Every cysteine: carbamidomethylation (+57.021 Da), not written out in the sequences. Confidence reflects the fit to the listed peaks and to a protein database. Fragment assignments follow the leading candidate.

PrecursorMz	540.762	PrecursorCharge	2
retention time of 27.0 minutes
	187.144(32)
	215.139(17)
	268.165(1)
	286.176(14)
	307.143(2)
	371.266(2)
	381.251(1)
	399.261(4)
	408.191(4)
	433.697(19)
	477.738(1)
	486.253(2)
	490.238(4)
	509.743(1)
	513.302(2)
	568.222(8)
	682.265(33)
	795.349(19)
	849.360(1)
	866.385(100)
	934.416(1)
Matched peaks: y2 +CK 307.143 | y3 +T 408.191 | y4 +C 568.222 | y5 +N 682.265 | y6 +L 795.349 | y7 +A 866.385 | y7 2+ 433.697 | y8 2+ +I 490.238 | b2 +TI 215.139 | b3 +A 286.176 | b4 +L 399.261 | b5 +N 513.302 | b8 +CTC 934.416 | y7-NH3 849.360 | b3-H2O 268.165 | b4-H2O 381.251 | a2 187.144 | a4 371.266
First choice: TIALNCTCK
Reliability: 0.99
Competing matches: n/a
Modifications: only the fixed ones | Explained intensity: 98% | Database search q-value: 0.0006 | Protein match: Merozoite surface protein MSA180 (PF3D7_1014100, Q8IJQ4) | Residues: 630-638 | Organism: Plasmodium falciparum | Peptide ends: one end was not made by the enzyme

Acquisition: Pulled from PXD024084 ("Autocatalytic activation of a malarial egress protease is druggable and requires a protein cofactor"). The sample comes from Plasmodium falciparum 3D7. Conditions of this sample: material: schizonts (in human erythrocytes); extract: anti-HA immunoprecipitate, SDS-PAGE gel band; fraction: gel band J. The sample was digested using trypsin. MS instrument: Orbitrap Fusion Lumos | fragmentation: CID.